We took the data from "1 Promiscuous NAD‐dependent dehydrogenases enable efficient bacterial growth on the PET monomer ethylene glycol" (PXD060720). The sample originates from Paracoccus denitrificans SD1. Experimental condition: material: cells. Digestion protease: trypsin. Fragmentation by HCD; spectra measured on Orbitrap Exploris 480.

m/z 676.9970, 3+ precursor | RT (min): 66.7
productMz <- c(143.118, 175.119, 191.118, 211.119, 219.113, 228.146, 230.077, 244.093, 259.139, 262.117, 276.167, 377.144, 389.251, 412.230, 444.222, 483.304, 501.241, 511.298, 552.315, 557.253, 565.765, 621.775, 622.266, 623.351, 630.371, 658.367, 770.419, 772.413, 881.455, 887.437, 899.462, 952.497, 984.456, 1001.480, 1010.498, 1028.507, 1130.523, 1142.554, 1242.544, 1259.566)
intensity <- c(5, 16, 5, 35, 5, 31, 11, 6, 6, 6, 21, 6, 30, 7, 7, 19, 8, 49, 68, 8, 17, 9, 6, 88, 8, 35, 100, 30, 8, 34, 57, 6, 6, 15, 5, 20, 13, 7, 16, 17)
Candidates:
- ARPSVFNDNEEFAYLTR: 99%
Monoisotopic mass: 2027.9701 Da; Explained intensity: 98%; Bond coverage: 14 of 16; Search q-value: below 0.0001; Protein match: DUF2927 domain-containing protein (Pden_2950, A1B690); Position in protein: 288-304; Species: Paracoccus denitrificans; Order taken from the database: A1-R2, P3-S4
Marked peaks:
mz,ion
175.12,y1
276.17,y2
389.25,y3
552.32,y4
623.35,y5
770.42,y6
899.46,y7
1028.51,y8
1142.55,y9
228.15,b2
412.23,b4
511.30,b5
658.37,b6
772.41,b7
887.44,b8
444.22,b8²⁺
1001.48,b9
501.24,b9²⁺
1130.52,b10
565.77,b10²⁺
1259.57,b11
259.14,y2-NH3
881.46,y7-H2O
1010.50,y8-H2O
211.12,b2-NH3
984.46,b9-NH3
557.25,b10-NH3²⁺
1242.54,b11-NH3
621.78,b11-NH3²⁺
483.30,a5
630.37,a6
191.12,int. FA-CO
219.11,int. FA
230.08,int. ND
244.09,int. NE
262.12,int. FN
377.14,int. FND